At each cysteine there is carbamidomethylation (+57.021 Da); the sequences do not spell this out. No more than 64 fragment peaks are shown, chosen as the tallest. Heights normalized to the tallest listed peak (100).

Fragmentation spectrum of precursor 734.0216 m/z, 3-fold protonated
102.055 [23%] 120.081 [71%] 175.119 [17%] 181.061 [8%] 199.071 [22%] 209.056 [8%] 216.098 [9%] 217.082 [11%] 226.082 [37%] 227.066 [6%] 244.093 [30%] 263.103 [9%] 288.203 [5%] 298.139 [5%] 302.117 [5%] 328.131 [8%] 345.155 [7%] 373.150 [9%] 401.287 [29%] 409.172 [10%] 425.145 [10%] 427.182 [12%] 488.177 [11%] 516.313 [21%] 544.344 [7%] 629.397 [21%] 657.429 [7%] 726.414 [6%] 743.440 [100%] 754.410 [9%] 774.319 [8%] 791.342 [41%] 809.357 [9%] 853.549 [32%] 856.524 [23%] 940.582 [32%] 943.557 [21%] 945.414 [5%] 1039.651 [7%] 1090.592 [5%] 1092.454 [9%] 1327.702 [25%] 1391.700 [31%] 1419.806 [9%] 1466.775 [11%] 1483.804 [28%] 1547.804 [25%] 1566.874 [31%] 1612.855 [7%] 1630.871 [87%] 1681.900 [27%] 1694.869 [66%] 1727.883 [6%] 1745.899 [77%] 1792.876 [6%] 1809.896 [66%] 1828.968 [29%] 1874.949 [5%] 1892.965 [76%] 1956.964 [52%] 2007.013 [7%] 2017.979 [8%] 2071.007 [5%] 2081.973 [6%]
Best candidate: ENFDFRPGM[+15.9949]M[+15.9949]SINLDLLR 0.99
PTMs: oxidation on M9 and oxidation on M10; Chemical formula: C95H150N26O30S2; Theoretical neutral mass: 2199.0453 Da; Precursor mass error: -1.0 ppm; Share of listed intensity explained: 76%; Bonds covered: 15 of 17; Measured neutral mass: 2199.043 Da; Order not fixed by the main ion series: P7-M9
Fragment matches:
102.055 [23%](a1) 120.081 [71%](immonium F) 175.119 [17%](y1) 181.061 [8%](unassigned) 199.071 [22%](unassigned) 209.056 [8%](unassigned) 216.098 [9%](a2) 217.082 [11%](unassigned) 226.082 [37%](b2-H2O) 227.066 [6%](b2-NH3) 244.093 [30%](b2) 263.103 [9%](internal-FD) 288.203 [5%](y2) 298.139 [5%](unassigned) 302.117 [5%](internal-PGM[+15.9949]) 328.131 [8%](unassigned) 345.155 [7%](unassigned) 373.150 [9%](b3-H2O) 401.287 [29%](y3) 409.172 [10%](unassigned) 425.145 [10%](unassigned) 427.182 [12%](unassigned) 488.177 [11%](b4-H2O) 516.313 [21%](y4) 544.344 [7%](unassigned) 629.397 [21%](y5) 657.429 [7%](unassigned) 726.414 [6%](y6-NH3) 743.440 [100%](y6) 754.410 [9%](unassigned) 774.319 [8%](unassigned) 791.342 [41%](b6-H2O) 809.357 [9%](b6) 853.549 [32%](unassigned) 856.524 [23%](y7) 940.582 [32%](unassigned) 943.557 [21%](y8) 945.414 [5%](b8-H2O) 1039.651 [7%](unassigned) 1090.592 [5%](y9) 1092.454 [9%](b9-H2O) 1327.702 [25%](y12-CH4SO) 1391.700 [31%](y12) 1419.806 [9%](unassigned) 1466.775 [11%](unassigned) 1483.804 [28%](y13-CH4SO) 1547.804 [25%](y13) 1566.874 [31%](unassigned) 1612.855 [7%](unassigned) 1630.871 [87%](y14-CH4SO) 1681.900 [27%](unassigned) 1694.869 [66%](y14) 1727.883 [6%](unassigned) 1745.899 [77%](y15-CH4SO) 1792.876 [6%](y15-NH3) 1809.896 [66%](y15) 1828.968 [29%](unassigned) 1874.949 [5%](unassigned) 1892.965 [76%](y16-CH4SO) 1956.964 [52%](y16) 2007.013 [7%](y17-CH4SO) 2017.979 [8%](unassigned) 2071.007 [5%](y17) 2081.973 [6%](unassigned)

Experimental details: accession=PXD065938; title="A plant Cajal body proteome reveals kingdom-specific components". The sample was sourced from Nicotiana benthamiana. Conditions of this sample: material: leaf nuclear fractions and isolated Cajal bodies; extract: fluorescence-activated sorted nuclei and particles, crosslink reversed; method: label-free, Orbitrap Exploris 480, top20 HCD; pooled peak list. Proteins were subjected to digestion with trypsin. Where isotope peaks gave a fragment's charge, it was converted to its singly charged m/z.